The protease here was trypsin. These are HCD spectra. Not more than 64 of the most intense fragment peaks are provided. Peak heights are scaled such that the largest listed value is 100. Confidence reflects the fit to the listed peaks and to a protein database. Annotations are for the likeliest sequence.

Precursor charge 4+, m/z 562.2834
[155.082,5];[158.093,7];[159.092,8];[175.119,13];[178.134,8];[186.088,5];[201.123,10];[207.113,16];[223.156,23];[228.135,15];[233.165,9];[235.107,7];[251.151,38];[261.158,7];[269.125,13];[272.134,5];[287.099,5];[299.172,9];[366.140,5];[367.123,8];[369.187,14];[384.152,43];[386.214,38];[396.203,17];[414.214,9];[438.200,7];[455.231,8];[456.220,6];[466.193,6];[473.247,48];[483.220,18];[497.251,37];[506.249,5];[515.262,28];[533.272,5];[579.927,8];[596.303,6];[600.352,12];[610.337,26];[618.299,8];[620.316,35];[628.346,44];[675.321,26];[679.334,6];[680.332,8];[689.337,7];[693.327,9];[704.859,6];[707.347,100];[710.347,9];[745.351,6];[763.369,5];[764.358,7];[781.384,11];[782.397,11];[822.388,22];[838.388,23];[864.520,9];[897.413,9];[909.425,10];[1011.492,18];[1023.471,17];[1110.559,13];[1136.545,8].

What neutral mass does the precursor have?
2245.104 Da; that is (m/z − 1.00728) times 4.

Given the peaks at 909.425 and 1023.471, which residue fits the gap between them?
Gap of 114.046 observed, consistent with residue mass 114.043 for asparagine (N).

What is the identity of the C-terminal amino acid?
The residue is arginine (R).

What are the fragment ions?
y(1) +R 175.119
y(3) +PN 386.214
y(4) +S 473.247
y(5) +F 620.316
y(6) +S 707.347
y(7) +M 838.388
y(8) +A 909.425
y(9) +N 1023.471
y(10) +I 1136.545
b(2) +HL 251.151
b(3) +Y 414.214
b(4) +T 515.262
b(5) +L 628.346
b(9) 1011.492
b(9)^2+ 506.249
b(10) +V 1110.559
b(13)^2+ +INA 704.859
y(1)-17 158.093
y(2)-17 272.134
y(3)-17 369.187
y(4)-17 456.220
y(6)-18 689.337
b(3)-18 396.203
b(4)-18 497.251
b(5)-18 610.337
a(2) 223.156
a(5) 600.352
internal-PG 155.082
internal-NA 186.088
internal-SF-28 207.113
internal-IN 228.135
internal-SF 235.107
internal-PGN 269.125
internal-GND 287.099
internal-INA 299.172
internal-PGND 384.152
internal-PGNDV 483.220
internal-PGNDVI 596.303

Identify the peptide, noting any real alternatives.
HLYTLPGNDVINAMSFSPNR
Conf.: 99%

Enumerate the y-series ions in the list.
y1, y3, y4, y5, y6, y7, y8, y9 and y10.

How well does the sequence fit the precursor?
The expected m/z is 562.2810, making the error +4.2 ppm.